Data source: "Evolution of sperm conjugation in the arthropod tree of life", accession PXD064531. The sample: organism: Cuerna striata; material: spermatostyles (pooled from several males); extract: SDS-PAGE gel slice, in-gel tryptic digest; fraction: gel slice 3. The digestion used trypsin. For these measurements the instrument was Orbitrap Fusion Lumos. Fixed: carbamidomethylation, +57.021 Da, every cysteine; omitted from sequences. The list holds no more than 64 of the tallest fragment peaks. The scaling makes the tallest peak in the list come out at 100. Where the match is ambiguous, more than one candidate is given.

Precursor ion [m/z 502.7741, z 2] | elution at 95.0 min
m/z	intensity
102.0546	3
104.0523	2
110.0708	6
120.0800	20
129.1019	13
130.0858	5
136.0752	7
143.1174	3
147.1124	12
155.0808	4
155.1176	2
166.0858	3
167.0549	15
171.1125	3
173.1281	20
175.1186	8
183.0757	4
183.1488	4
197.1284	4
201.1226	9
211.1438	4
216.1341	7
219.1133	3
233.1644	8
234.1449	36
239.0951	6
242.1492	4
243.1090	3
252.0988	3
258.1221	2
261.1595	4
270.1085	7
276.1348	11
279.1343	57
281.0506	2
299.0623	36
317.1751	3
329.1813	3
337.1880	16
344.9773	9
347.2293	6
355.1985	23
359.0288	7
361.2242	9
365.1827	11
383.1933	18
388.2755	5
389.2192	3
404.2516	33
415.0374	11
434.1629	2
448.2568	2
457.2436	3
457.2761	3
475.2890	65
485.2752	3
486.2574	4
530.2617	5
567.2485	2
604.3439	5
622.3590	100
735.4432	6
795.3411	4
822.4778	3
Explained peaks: y1 +K at 147.1124 | y2 +S at 234.1449 | y3 +L at 347.2293 | y4 +G at 404.2516 | y5 +A at 475.2890 | y6 +F at 622.3590 | y7 +L at 735.4432 | y8 +S at 822.4778 | b2 +[-17.0265]-QA at 183.0757 | b3 +S at 270.1085 | b4 +L at 383.1933 | b5 +F at 530.2617 | y1-H2O at 129.1019 | y1-NH3 at 130.0858 | y2-H2O at 216.1341 | y5-H2O at 457.2761 | y6-H2O at 604.3439 | b3-H2O at 252.0988 | b4-H2O at 365.1827 | a2 at 155.0808 | a4 at 355.1985 | internal-GL-CO at 143.1174 | internal-GL at 171.1125 | internal-SL-CO at 173.1281 | internal-SL at 201.1226 | internal-FA at 219.1133 | internal-LF-CO at 233.1644 | internal-AGL at 242.1492 | internal-LF at 261.1595 | internal-FAG at 276.1348 | internal-AGLS at 329.1813 | internal-LFAG at 389.2192 | Imm-F at 120.0800
ID: [-17.0265]-QASLFAGLSK (confidence 0.99)
Formula: C46H73N11O14
Bonds covered: 8 of 9
Residues the ladder does not order: Q1-A2